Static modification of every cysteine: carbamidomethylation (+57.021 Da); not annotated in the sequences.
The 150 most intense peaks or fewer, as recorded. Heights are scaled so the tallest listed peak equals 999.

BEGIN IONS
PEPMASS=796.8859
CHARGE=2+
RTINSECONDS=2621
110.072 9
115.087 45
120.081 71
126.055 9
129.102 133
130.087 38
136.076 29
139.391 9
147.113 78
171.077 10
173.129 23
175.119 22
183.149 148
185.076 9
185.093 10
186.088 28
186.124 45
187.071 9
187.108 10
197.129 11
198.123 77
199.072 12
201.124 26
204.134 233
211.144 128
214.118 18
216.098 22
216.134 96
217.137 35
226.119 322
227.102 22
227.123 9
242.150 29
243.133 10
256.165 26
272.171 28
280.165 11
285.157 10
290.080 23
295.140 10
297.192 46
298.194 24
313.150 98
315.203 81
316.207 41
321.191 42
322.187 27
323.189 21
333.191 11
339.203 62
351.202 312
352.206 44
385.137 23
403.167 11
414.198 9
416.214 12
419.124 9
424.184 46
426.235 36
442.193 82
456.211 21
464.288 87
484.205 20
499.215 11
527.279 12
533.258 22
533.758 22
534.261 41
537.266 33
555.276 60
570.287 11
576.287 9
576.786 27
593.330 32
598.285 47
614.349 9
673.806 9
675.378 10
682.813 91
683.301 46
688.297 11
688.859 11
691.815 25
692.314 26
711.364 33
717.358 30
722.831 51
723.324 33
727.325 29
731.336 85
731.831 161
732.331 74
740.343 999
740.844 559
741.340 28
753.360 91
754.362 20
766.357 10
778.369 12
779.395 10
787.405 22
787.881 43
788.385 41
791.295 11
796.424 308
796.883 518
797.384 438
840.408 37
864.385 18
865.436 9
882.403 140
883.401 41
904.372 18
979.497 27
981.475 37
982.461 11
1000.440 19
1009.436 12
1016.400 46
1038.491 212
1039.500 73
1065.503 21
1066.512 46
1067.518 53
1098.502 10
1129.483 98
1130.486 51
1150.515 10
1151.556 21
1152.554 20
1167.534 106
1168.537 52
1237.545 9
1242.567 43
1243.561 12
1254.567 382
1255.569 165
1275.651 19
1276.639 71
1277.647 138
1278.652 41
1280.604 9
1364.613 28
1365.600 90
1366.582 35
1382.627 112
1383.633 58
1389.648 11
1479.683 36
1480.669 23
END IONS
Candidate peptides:
1) IPQSEGVECEIFGK (99%)
Modified residues: only the fixed ones
Monoisotopic mass: 1591.7552 Da
Matched intensity: 77%
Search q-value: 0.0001
Protein match: cystathionine beta-synthase (PSYICH_LOCUS7836, A0A9P0CUV8)
Position in protein: 68-81
Order not shown by the fragments: none
Identified fragments: y1 at 147.11, y2 at 204.13, y3 at 351.20, y4 at 464.29, y5 at 593.33, y6 at 753.36, y7 at 882.40, y8 at 981.48, y9 at 1038.49, y10 at 1167.53, y11 at 1254.57, y12 at 1382.63, y12(2+) at 691.82, y13 at 1479.68, y13(2+) at 740.34, b2 at 211.14, b3 at 339.20, b4 at 426.24, b5 at 555.28, b7 at 711.36, b8 at 840.41, b9 at 1000.44, b10 at 1129.48, b11 at 1242.57, b12 at 1389.65, y1-18 at 129.10, y1-17 at 130.09, y2-18 at 186.12, y2-17 at 187.11, y3-18 at 333.19, y7-18 at 864.39, y10-17 at 1150.52, y11-17 at 1237.55, y12-18 at 1364.61, y12-17 at 1365.60, y12-18(2+) at 682.81, y12-17(2+) at 683.30, y13-18(2+) at 731.34, y13-17(2+) at 731.83, b3-18 at 321.19, b5-18 at 537.27, a2 at 183.15, a5 at 527.28, precursor-18(2+) at 787.88, precursor(2+) at 796.88, internal EG at 187.07, internal PQ-28 at 198.12, internal QS at 216.10, internal PQ at 226.12, internal EI at 243.13, internal EC at 290.08, internal PQS-18 at 295.14, internal PQS at 313.15, internal CEI at 403.17, internal ECE at 419.12, internal PQSE at 442.19, internal PQSEG at 499.22, internal PQSEGV at 598.29, immonium F at 120.08, internal PQ isotope at 227.12, y3 isotope at 352.21, y12(2+) isotope at 692.31, y13-17(2+) isotope at 732.33, y13(2+) isotope at 740.84, y13(2+) 2nd isotope at 741.34, y6 isotope at 754.36, precursor-18(2+) isotope at 788.39, precursor(2+) isotope at 797.38, y7 isotope at 883.40, y9 isotope at 1039.50, b10 isotope at 1130.49, y10 isotope at 1168.54, b11 isotope at 1243.56, y11 isotope at 1255.57, y12 isotope at 1383.63

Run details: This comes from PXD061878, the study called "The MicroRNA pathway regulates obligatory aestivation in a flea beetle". The sample was sourced from Psylliodes chrysocephalus. Sample details: material: whole body, adult females (pool of 4). enzyme=trypsin. Fragmentation: HCD; instrument: Q Exactive.